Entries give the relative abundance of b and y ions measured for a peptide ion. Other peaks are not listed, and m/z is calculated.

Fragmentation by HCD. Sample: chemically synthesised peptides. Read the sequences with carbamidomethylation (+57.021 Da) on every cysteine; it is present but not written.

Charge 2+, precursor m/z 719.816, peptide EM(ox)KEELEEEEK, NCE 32
1292.520[3] "b10"
1162.547[67] "y9"
1034.452[100] "y8"
905.410[80] "y7"
776.367[61] "y6"
663.283[50] "y5"
655.295[27] "y10^2"
581.777[54] "y9^2"
534.241[46] "y4"
405.198[26] "y3"
277.085[23] "b2"
276.155[53] "y2"
147.113[47] "y1"

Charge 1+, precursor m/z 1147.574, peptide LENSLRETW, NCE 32
943.484[28] "b8"
905.448[100] "y7"
842.437[29] "b7"
791.405[13] "y6"
713.394[45] "b6"
704.373[11] "y5"
591.289[13] "y4"
557.293[9] "b5"
444.209[24] "b4"
357.177[9] "b3"
306.145[5] "y2"
243.134[16] "b2"
205.097[7] "y1"

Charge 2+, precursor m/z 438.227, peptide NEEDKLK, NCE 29
761.404[51] "y6"
729.341[16] "b6"
632.361[100] "y5"
503.319[46] "y4"
488.162[6] "b4"
388.292[25] "y3"
381.206[18] "y6^2"
260.197[46] "y2"
244.093[38] "b2"
147.113[84] "y1"

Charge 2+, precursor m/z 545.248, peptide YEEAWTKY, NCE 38
926.425[15] "y7"
908.415[8] "b7"
797.383[27] "y6"
668.340[22] "y5"
597.303[28] "y4"
493.193[7] "b4"
422.156[23] "b3"
411.224[60] "y3"
310.176[100] "y2"
293.113[93] "b2"
182.081[23] "y1"

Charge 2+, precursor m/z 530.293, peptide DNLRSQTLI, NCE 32
928.485[39] "b8"
830.509[5] "y7"
815.401[100] "b7"
717.425[7] "y6"
714.353[29] "b6"
499.262[12] "b4"
464.746[2] "b8^2"
408.204[41] "b7^2"
357.680[9] "b6^2"
346.234[2] "y3"
343.161[4] "b3"
293.651[2] "b5^2"
245.186[45] "y2"
230.077[33] "b2"
132.102[84] "y1"

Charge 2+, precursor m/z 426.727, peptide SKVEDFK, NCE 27
765.414[1] "y6"
706.341[3] "b6"
637.319[100] "y5"
559.272[47] "b5"
538.251[21] "y4"
444.245[4] "b4"
409.208[10] "y3"
383.211[12] "y6^2"
315.203[13] "b3"
294.181[95] "y2"
216.134[33] "b2"
147.113[16] "y1"

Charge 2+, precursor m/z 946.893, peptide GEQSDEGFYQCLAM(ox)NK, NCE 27
1632.630[3] "b14"
1578.656[45] "y13"
1491.624[29] "y12"
1414.558[2] "b12"
1376.597[39] "y11"
1301.474[4] "b11"
1247.555[100] "y10"
1190.533[31] "y9"
1141.443[7] "b10"
1043.465[100] "y8"
1013.385[13] "b9"
918.382[2] "y15^2"
880.402[51] "y7"
853.861[15] "y14^2"
850.321[22] "b8"
789.832[2] "y13^2"
752.343[69] "y6"
703.253[7] "b7"
646.231[18] "b6"
592.312[30] "y5"
517.189[16] "b5"
479.228[68] "y4"
408.191[41] "y3"
402.162[16] "b4"
315.130[34] "b3"
261.156[25] "y2"
187.071[24] "b2"
147.113[7] "y1"

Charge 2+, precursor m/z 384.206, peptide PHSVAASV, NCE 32
650.326[17] "b7"
563.294[31] "b6"
492.257[18] "b5"
421.219[15] "b4"
325.666[12] "b7^2"
322.151[13] "b3"
235.119[55] "b2"
205.118[72] "y2"
118.086[100] "y1"